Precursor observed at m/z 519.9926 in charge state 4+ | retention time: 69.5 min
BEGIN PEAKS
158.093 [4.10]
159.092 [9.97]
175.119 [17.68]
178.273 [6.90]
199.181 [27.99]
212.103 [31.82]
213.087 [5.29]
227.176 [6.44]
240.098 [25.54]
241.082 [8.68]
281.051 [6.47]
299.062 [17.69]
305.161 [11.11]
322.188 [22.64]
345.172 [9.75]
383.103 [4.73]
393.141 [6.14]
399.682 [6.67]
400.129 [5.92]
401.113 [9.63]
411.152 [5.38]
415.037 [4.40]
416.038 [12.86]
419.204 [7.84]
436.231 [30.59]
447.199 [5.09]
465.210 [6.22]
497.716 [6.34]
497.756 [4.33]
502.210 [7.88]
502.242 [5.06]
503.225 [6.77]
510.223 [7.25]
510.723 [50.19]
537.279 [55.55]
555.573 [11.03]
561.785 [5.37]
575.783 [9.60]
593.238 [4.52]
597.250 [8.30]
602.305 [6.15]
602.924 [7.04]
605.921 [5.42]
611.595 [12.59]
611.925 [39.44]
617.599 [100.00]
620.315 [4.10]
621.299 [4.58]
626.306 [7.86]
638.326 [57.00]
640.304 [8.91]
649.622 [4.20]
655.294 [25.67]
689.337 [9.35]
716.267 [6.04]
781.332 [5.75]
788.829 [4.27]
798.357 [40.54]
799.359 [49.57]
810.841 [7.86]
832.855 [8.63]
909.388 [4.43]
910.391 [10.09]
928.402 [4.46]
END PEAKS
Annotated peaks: y1 at 175.12; y2 at 322.19; y3 at 436.23; y4 at 537.28; y5 at 638.33; y6 at 798.36; y6(2+) at 399.68; y14(2+) at 832.86; b2 at 227.18; y1-NH3 at 158.09; y2-NH3 at 305.16; y3-NH3 at 419.20; y5-H2O at 620.32; y5-NH3 at 621.30; y6-NH3 at 781.33; a2 at 199.18; immonium W at 159.09
Candidates: {"IIWGTNVSIQEC(+57.02)TTNFR + a calcium ion in place of two protons (+37.947 Da) (site open)": "90%"}
Protein: DNA replication licensing factor MCM4 (MCM4, P30665)
Location: 179-195
Taxon: Saccharomyces cerevisiae

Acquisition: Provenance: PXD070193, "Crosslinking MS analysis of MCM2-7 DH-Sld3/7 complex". The sample analysed here came from Saccharomyces cerevisiae. Conditions of this sample: run type: fraction series; material: purified MCM2-7 double hexamer-Sld3/Sld7 protein complex; treatment: BS3 crosslinking; dose: 5 mM BS3; extract: tryptic peptides, size exclusion enriched crosslinked peptides; fraction: SEC fraction 10. Digestion enzyme: trypsin. MS instrument: Orbitrap Fusion Lumos.